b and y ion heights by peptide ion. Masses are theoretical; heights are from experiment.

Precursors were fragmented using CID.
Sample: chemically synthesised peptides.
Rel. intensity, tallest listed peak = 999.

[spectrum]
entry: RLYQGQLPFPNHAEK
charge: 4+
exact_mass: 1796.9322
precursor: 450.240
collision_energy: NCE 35
| Mass | rel_int | annotation |
| :--- | :--- | :--- |
| 1052.552 | 1 | y9 |
| 939.468 | 1 | y8 |
| 859.478 | 22 | b7 |
| 842.416 | 5 | y7 |
| 826.421 | 1 | b14++ |
| 821.423 | 1 | y14++ |
| 764.881 | 2 | y13++ |
| 746.394 | 117 | b6 |
| 726.381 | 3 | b12++ |
| 695.347 | 46 | y6 |
| 683.349 | 2 | y12++ |
| 619.320 | 135 | y11++ |
| 618.336 | 40 | b5 |
| 598.294 | 9 | y5 |
| 590.809 | 38 | y10++ |
| 561.314 | 69 | b4 |
| 552.303 | 6 | b9++ |
| 551.283 | 21 | b14+++ |
| 547.951 | 6 | y14+++ |
| 526.780 | 296 | y9++ |
| 510.256 | 18 | y13+++ |
| 508.269 | 30 | b13+++ |
| 484.590 | 3 | b12+++ |
| 484.251 | 3 | y4 |
| 478.769 | 5 | b8++ |
| 470.238 | 999 | y8++ |
| 433.256 | 108 | b3 |
| 430.243 | 355 | b7++ |
| 421.711 | 77 | y7++ |
| 413.216 | 65 | y11+++ |
| 394.208 | 36 | y10+++ |
| 373.701 | 176 | b6++ |
| 351.522 | 40 | y9+++ |
| 348.177 | 14 | y6++ |
| 347.193 | 6 | y3 |
| 313.828 | 129 | y8+++ |
| 309.672 | 43 | b5++ |
| 281.477 | 55 | y7+++ |
| 281.161 | 55 | b4++ |
| 276.155 | 3 | y2 |
| 270.192 | 15 | b2 |
| 232.454 | 3 | y6+++ |
| 217.132 | 19 | b3++ |
| 200.103 | 3 | y5+++ |
| 174.100 | 1 | y3++ |
| 162.089 | 2 | y4+++ |
| 147.113 | 3 | y1 |

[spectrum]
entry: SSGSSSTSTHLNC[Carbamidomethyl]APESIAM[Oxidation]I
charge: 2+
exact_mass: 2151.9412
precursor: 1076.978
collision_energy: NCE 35
| Mass | rel_int | annotation |
| :--- | :--- | :--- |
| 1978.885 | 1 | y19 |
| 1874.818 | 172 | b19 |
| 1834.831 | 1 | y17 |
| 1803.781 | 424 | b18 |
| 1747.799 | 20 | y16 |
| 1690.697 | 73 | b17 |
| 1660.767 | 39 | y15 |
| 1603.665 | 196 | b16 |
| 1559.719 | 73 | y14 |
| 1474.623 | 29 | b15 |
| 1472.687 | 36 | y13 |
| 1377.570 | 999 | b14 |
| 1371.640 | 87 | y12 |
| 1306.533 | 114 | b13 |
| 1234.581 | 35 | y11 |
| 1146.502 | 172 | b12 |
| 1121.497 | 72 | y10 |
| 1033.462 | 125 | y20++ |
| 1032.459 | 135 | b11 |
| 1011.431 | 441 | b20++ |
| 1007.454 | 111 | y9 |
| 989.946 | 95 | y19++ |
| 961.435 | 57 | y18++ |
| 937.913 | 173 | b19++ |
| 919.375 | 76 | b10 |
| 917.919 | 33 | y17++ |
| 874.403 | 18 | y16++ |
| 847.423 | 116 | y8 |
| 845.852 | 25 | b17++ |
| 782.316 | 13 | b9 |
| 780.363 | 66 | y14++ |
| 776.386 | 937 | y7 |
| 737.815 | 13 | b15++ |
| 736.847 | 3 | y13++ |
| 689.289 | 10 | b14++ |
| 686.323 | 8 | y12++ |
| 681.269 | 4 | b8 |
| 679.333 | 38 | y6 |
| 594.237 | 13 | b7 |
| 550.291 | 95 | y5 |
| 516.733 | 1 | b11++ |
| 493.189 | 6 | b6 |
| 463.258 | 34 | y4 |
| 460.191 | 5 | b10++ |
| 406.157 | 5 | b5 |
| 350.174 | 95 | y3 |

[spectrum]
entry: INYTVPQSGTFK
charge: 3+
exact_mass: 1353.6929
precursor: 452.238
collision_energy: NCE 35
| Mass | rel_int | annotation |
| :--- | :--- | :--- |
| 964.510 | 2 | y9 |
| 863.462 | 3 | y8 |
| 816.425 | 43 | b7 |
| 764.394 | 156 | y7 |
| 688.366 | 32 | b6 |
| 667.341 | 40 | y6 |
| 621.312 | 650 | y11++ |
| 591.314 | 975 | b5 |
| 564.290 | 200 | y10++ |
| 539.282 | 377 | y5 |
| 492.245 | 121 | b4 |
| 482.759 | 8 | y9++ |
| 452.250 | 9 | y4 |
| 432.235 | 71 | y8++ |
| 395.229 | 206 | y3 |
| 391.198 | 162 | b3 |
| 382.701 | 999 | y7++ |
| 334.174 | 105 | y6++ |
| 294.181 | 16 | y2 |
| 270.145 | 74 | y5++ |
| 228.134 | 112 | b2 |
| 198.118 | 32 | y3++ |
| 147.113 | 50 | y1 |

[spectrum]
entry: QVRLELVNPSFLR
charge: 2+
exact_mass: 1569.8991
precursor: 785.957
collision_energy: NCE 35
| Mass | rel_int | annotation |
| :--- | :--- | :--- |
| 1442.848 | 66 | y12 |
| 1396.795 | 389 | b12 |
| 1343.779 | 12 | y11 |
| 1283.711 | 203 | b11 |
| 1187.678 | 654 | y10 |
| 1136.642 | 171 | b10 |
| 1074.594 | 383 | y9 |
| 1049.610 | 17 | b9 |
| 952.557 | 697 | b8 |
| 945.552 | 999 | y8 |
| 838.515 | 425 | b7 |
| 832.468 | 407 | y7 |
| 739.446 | 185 | b6 |
| 733.399 | 503 | y6 |
| 721.928 | 151 | y12++ |
| 672.393 | 167 | y11++ |
| 642.359 | 19 | b11++ |
| 626.362 | 464 | b5 |
| 619.356 | 818 | y5 |
| 594.343 | 260 | y10++ |
| 537.801 | 53 | y9++ |
| 525.309 | 25 | b9++ |
| 522.303 | 61 | y4 |
| 497.319 | 78 | b4 |
| 476.782 | 51 | b8++ |
| 473.279 | 54 | y8++ |
| 435.271 | 70 | y3 |
| 384.235 | 134 | b3 |
| 367.203 | 62 | y6++ |
| 288.203 | 115 | y2 |
| 228.134 | 27 | b2 |